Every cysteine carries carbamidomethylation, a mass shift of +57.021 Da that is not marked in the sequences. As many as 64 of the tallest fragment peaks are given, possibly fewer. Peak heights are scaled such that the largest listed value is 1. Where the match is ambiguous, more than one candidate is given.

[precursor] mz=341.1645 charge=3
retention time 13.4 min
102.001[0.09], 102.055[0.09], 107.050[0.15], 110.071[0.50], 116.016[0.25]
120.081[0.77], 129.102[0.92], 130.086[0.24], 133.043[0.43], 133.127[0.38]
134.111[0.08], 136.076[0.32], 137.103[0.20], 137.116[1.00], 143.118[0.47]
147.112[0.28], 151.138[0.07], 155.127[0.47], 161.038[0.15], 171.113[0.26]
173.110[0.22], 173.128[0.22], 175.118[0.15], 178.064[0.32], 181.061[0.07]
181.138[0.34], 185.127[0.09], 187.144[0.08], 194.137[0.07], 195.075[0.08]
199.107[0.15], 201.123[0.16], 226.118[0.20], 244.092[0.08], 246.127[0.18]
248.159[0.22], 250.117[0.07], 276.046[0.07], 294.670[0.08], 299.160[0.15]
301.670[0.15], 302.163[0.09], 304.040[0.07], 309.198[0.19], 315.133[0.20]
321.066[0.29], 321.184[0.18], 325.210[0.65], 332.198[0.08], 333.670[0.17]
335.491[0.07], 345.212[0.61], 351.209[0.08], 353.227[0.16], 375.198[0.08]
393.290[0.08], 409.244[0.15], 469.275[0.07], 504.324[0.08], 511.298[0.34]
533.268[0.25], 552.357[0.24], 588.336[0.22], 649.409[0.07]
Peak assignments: y(1) (147.11); y(2) (248.16); y(3) (345.21); y(3)(2+) (173.11); y(5) (588.34); y(5)(2+) (294.67); y(6)(2+) (351.21); b(2) (321.07); y(1)-18 (129.10); y(1)-17 (130.09); a(1) (133.04); parent-17(3+) (335.49)
ID: CCLDKPTK - very strong, 98%
Modifications: only the fixed ones
Chemical formula: C41H72N12O14S2
Precursor error: -1.5 ppm
Explained intensity: 25%
Protein match: TRPM8 channel-associated factor 1 (TCAF1, Q9Y4C2)
Position in protein: 597-604
Organism: Homo sapiens

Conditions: The sample under study is from Homo sapiens. Experimental condition: extract: whole proteome; method: triplex SILAC (light/medium/heavy), basic reversed-phase fractionation, Q Exactive; silac mix: light lenalidomide 1 uM, medium lenalidomide 10 uM, heavy DMSO; fraction: 08. The protease used was trypsin. Fragmentation by HCD.